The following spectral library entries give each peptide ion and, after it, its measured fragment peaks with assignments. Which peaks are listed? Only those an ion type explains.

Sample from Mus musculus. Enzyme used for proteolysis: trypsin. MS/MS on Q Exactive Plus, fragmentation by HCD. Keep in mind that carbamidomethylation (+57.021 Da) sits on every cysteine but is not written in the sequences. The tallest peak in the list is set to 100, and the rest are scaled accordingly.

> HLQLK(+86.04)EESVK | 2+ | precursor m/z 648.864
102.055: 5% (immonium E)
110.072: 100% (immonium H)
129.103: 29% (y1-H2O)
130.087: 21% (y1-NH3)
147.113: 38% (y1)
223.156: 83% (a2)
242.151: 9% (LQ internal)
246.182: 11% (y2)
251.151: 83% (b2)
328.224: 5% (LK(+86.04) internal)
333.214: 15% (y3)
353.717: 6% (b5++)
361.200: 32% (b3-H2O)
379.210: 14% (b3)
418.240: 4% (b6++)
439.255: 16% (LK(+86.04)E-H2O internal)
444.247: 5% (y4-H2O)
456.286: 6% (QLK(+86.04) internal)
457.269: 4% (LK(+86.04)E internal)
462.260: 14% (y4)
473.226: 5% (K(+86.04)EE internal)
492.295: 13% (b4)
591.301: 16% (y5)
639.860: 4% (parent-H2O++)
640.357: 7% (parent-NH3++)
706.431: 17% (b5)
805.431: 20% (y6)
835.472: 15% (b6)
900.501: 4% (y7-H2O)
918.521: 21% (y7)
964.513: 11% (b7)
1028.568: 12% (y8-H2O)
1029.553: 23% (y8-NH3)
1033.540: 15% (b8-H2O)
1046.575: 40% (y8)
1051.546: 13% (b8)
1132.599: 5% (b9-H2O)
1159.663: 25% (y9)
Estimated probability: 90%

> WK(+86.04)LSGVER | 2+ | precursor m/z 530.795
158.093: 2% (y1-NH3)
159.092: 77% (immonium W)
175.120: 18% (y1)
201.125: 1% (LS internal)
240.135: 1% (LSG-H2O internal)
244.131: 2% (SGV internal)
258.148: 1% (LSG internal)
287.136: 4% (y2-NH3)
304.162: 2% (y2)
373.171: 2% (SGVE internal)
373.225: 9% (a2)
384.192: 7% (b2-NH3)
401.219: 10% (b2)
437.753: 1% (y7++)
460.252: 9% (y4)
514.302: 2% (b3)
522.282: 3% (parent-NH3++)
547.286: 44% (y5)
642.357: 5% (y6-H2O)
660.371: 100% (y6)
856.496: 2% (y7-H2O)
874.502: 49% (y7)
Estimated probability: 90%